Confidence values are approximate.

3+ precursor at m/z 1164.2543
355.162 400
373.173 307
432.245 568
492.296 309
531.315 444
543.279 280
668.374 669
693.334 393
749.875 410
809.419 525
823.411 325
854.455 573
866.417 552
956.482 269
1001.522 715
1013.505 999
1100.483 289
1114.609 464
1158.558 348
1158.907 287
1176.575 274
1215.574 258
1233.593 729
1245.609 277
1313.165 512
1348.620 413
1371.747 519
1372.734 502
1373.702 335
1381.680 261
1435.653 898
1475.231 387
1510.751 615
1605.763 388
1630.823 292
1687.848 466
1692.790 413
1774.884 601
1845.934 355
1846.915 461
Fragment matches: 355.162 is b4-H2O, 373.173 is b4, 432.245 is y4, 531.315 is y5, 543.279 is b6, 668.374 is y6, 693.334 is b13(2+), 749.875 is b14(2+), 823.411 is b15(2+), 854.455 is y7, 866.417 is b8, 1001.522 is y8, 1114.609 is y9, 1245.609 is b25(2+), 1313.165 is y25(2+), 1371.747 is y12, 1381.680 is y26(2+), 1630.823 is y15, 1687.848 is y16, 1774.884 is y17, 1845.934 is y18
Plausible peptides:
  EATAVAWHPVHEGLFASGGSDGSLLFWHVGVEK | 0.99
Molecular formula: C161H232N42O46 | Matched intensity: 52% | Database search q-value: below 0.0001 | Protein match: pre-mRNA 3' end processing protein WDR33 (WDR33, Q9C0J8) | Residues: 333-365 | Observed mass: 3489.741 Da

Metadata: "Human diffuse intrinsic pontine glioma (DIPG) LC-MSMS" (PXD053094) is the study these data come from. Sample source (organism): Homo sapiens. Sample conditions: material: anti-Flag immunoprecipitate from whole-cell lysate; extract: Flag affinity pull-down, SDS-PAGE gel bands. Digestion protease: trypsin. Data were collected with HCD fragmentation on Q Exactive HF.